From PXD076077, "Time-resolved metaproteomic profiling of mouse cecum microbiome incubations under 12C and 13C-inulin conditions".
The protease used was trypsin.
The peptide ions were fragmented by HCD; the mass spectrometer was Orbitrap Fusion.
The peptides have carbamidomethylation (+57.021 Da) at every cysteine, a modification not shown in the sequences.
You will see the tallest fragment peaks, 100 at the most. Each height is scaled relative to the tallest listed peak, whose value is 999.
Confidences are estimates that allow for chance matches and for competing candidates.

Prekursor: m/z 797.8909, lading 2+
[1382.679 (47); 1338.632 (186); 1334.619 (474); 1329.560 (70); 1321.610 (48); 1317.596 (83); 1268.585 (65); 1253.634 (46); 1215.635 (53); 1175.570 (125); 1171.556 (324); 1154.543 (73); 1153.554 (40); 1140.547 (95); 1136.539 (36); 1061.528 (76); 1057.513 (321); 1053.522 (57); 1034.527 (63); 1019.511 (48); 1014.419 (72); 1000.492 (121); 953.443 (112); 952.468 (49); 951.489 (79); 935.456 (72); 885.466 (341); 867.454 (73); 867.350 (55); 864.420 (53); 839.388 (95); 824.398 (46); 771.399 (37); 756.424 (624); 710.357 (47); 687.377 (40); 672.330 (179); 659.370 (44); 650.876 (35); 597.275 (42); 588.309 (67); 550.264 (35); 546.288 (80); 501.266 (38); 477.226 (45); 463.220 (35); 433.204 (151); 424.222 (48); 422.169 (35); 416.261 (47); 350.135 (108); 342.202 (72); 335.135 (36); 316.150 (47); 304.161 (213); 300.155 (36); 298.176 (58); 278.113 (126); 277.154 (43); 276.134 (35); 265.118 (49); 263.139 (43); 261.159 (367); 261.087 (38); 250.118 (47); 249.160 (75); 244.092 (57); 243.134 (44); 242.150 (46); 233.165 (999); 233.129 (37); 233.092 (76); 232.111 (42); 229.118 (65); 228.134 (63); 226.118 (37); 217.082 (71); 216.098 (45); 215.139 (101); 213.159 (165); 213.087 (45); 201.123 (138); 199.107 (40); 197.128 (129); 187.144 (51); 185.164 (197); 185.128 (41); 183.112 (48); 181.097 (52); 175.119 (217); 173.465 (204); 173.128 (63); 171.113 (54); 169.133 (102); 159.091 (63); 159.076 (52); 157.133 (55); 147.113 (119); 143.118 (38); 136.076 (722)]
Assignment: FIYNGDEPLLEER
Estimated confidence: very high, 99%
Calculated monoisotopic mass: 1593.7675 Da | Error: -0.2 ppm | Cleavages seen: 11 of 12 | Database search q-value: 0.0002 | Order not fixed by the main ion series: F1-I2
Annotated peaks: 233.165 a2, 136.076 Imm-Y, 756.424 y6, 1334.619 y11, 261.159 b2, 885.466 y7, 1171.556 y10, 1057.513 y9, 175.119 y1, 304.161 y2, 433.204 y3, 278.113 int. YN, 1000.492 y8, 215.139 int. LE-CO, 1317.596 y11-NH3, 546.288 y4, 249.160 int. IY-CO, 867.454 y7-H2O, 424.222 b3, 250.118 int. YN-CO, 243.134 int. LE, 659.370 y5, 277.154 int. IY, 1153.554 y10-H2O, 335.135 int. YNG